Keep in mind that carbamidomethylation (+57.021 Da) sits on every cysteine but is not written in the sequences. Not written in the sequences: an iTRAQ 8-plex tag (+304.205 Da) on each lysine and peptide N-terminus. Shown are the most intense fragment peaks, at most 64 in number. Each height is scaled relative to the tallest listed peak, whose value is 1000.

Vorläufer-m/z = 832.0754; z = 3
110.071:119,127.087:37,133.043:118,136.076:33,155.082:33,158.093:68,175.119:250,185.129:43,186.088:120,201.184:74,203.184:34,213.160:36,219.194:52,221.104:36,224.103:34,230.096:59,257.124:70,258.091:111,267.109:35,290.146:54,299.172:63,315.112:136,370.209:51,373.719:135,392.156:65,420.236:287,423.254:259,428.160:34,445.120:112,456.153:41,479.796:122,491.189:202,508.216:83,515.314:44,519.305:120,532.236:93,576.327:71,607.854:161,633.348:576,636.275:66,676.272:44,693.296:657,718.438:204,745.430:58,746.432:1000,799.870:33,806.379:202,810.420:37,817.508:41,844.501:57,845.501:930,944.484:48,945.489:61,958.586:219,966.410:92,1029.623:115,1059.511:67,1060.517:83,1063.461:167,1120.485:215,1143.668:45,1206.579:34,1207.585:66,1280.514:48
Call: DVGGIVLANACGPCIGQW(diox)DR (highly likely)
Mods: dioxidation on W18
Elemental formula: C98[13C]7H168N31[15N]O34S2
Mass error: -0.1 ppm
Share of listed intensity explained: 78%
Cleavages seen: 19 of 19
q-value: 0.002
Measured neutral mass: 2493.204 Da
Peak annotations: int GP-CO (127.087), imm(C(cam)) (133.043), int GP (155.082), y1-NH3 (158.093), y1 (175.119), int LA (185.129), int AN (186.088), int IV (213.160), int PC-CO (230.096), int ANA (257.124), int PC (258.091), y2 (290.146), int LAN (299.172), int CGP (315.112), int LANA (370.209), b1 (420.236), y3-NH3 (491.189), y3 (508.216), b2 (519.305), y8^2 (532.236), b3 (576.327), b4 (633.348), y4 (636.275), y11^2 (676.272), y5 (693.296), a5 (718.438), b5 (746.432), y6 (806.379), a6 (817.508), b6 (845.501), b7 (958.586), y7 (966.410), b8 (1029.623), y8 (1063.461), y9 (1120.485), b9 (1143.668), y10 (1280.514)

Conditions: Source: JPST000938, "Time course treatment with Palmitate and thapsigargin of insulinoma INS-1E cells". The sample originates from Rattus rattus. The sample: material: INS-1E insulinoma cells; strain: INS-1E. Cleaved with trypsin. Instrument used: LTQ Orbitrap Velos. Fragmentation used: HCD.